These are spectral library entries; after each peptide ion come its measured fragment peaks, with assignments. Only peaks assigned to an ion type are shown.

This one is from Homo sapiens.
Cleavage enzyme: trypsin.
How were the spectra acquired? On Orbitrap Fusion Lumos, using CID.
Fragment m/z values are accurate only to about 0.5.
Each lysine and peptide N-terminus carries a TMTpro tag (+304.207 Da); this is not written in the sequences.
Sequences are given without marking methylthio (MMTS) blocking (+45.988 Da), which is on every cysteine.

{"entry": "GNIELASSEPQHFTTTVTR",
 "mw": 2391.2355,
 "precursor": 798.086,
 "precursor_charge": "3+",
 "peakList": [[416.24, 345, "b5++"], [451.86, 343, "b6++"], [476.23, 274, "y4 or b2"], [481.78, 271, "y8++"], [577.24, 180, "y5"], [589.39, 178, "b3"], [594.46, 999, "y10++"], [678.30, 430, "y6"], [679.24, 202, "y6 isotope"], [718.41, 717, "b4"], [745.99, 123, "y13++"], [784.82, 156, "b12++"], [792.06, 153, "parent-H2O+++"], [825.48, 242, "y7"], [831.46, 187, "b5"], [858.39, 255, "b13++"], [902.57, 133, "y16++ or b6"], [959.29, 182, "y17++ or b15++"], [962.46, 253, "y8"], [1109.88, 213, "b18++"], [1187.57, 758, "y10"], [1205.63, 566, "b9"]]}
Match probability: 99%